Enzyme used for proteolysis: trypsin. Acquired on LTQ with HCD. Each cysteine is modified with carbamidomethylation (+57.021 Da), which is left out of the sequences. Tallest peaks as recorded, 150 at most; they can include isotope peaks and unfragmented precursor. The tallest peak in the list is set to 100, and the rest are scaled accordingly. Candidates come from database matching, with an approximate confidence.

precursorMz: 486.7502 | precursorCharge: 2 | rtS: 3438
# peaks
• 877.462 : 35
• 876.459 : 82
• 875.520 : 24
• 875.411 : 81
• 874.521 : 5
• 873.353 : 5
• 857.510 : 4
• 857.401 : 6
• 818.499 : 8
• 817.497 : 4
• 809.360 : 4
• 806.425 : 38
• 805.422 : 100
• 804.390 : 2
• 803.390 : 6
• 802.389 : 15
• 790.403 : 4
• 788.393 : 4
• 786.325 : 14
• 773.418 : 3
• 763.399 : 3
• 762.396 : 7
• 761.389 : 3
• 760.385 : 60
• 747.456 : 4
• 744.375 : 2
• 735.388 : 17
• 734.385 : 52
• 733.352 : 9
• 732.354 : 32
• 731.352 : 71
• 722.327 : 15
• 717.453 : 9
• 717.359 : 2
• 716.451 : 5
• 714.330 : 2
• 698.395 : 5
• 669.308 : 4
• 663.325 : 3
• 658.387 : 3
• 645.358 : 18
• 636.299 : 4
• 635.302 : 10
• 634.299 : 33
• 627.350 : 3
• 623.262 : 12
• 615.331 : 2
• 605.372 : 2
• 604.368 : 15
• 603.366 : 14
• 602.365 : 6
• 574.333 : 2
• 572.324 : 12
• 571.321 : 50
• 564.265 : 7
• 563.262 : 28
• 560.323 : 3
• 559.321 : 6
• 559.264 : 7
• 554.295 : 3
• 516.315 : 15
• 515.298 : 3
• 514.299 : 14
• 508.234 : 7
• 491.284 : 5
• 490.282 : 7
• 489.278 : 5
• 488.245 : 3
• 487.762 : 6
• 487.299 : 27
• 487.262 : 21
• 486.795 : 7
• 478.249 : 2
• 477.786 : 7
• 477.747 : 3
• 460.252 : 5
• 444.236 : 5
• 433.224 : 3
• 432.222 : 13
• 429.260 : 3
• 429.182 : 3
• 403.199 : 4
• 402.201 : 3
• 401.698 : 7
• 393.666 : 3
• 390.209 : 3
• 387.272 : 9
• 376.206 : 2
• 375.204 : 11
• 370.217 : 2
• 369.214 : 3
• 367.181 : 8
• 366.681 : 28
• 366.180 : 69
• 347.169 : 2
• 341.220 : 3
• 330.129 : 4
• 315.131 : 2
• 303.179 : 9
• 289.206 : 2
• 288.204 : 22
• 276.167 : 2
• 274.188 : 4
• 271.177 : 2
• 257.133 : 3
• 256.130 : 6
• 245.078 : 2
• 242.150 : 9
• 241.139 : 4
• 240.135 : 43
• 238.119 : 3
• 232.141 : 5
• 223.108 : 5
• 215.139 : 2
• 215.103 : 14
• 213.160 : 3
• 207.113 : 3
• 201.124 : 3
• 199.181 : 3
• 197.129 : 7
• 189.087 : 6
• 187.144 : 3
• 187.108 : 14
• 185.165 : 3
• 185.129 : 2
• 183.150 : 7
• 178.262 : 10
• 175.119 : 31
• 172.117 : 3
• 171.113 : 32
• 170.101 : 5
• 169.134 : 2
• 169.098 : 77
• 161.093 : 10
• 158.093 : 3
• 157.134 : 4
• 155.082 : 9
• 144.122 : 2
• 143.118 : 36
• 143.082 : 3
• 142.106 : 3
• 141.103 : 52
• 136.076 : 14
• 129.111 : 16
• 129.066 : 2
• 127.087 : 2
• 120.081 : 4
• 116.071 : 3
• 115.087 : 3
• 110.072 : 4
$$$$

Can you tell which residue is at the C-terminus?
Arginine, R.

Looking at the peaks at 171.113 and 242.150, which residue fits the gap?
Measured gap 71.037 versus residue mass 71.037: a match to alanine (A).

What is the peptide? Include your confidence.
GLAPAMEGAR
Confidence in the match: 0.99

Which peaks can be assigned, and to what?
a2 (143.118), a2 isotope (144.122), y1-NH3 (158.093), b2 (171.113), b2 isotope (172.117), y1 (175.119), int APA (240.135), int APA isotope (241.139), b3 (242.150), y3 (303.179), y7++ (366.180), y7++ isotope (366.681), y7++ 2nd isotope (367.181), y8++ (401.698), y8++ isotope (402.201), int PAME (429.182), y4 (432.222), y4 isotope (433.224), p-H2O++ (477.747), p-H2O++ isotope (478.249), y5 (563.262), y5 isotope (564.265), y6 (634.299), y6 isotope (635.302), y7-NH3 (714.330), y7 (731.352), y7 isotope (732.354), y7 2nd isotope (733.352), y8 (802.389), y8 isotope (803.390), y8 2nd isotope (804.390)

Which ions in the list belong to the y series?
y1, y3, y4, y5, y6, y7 and y8.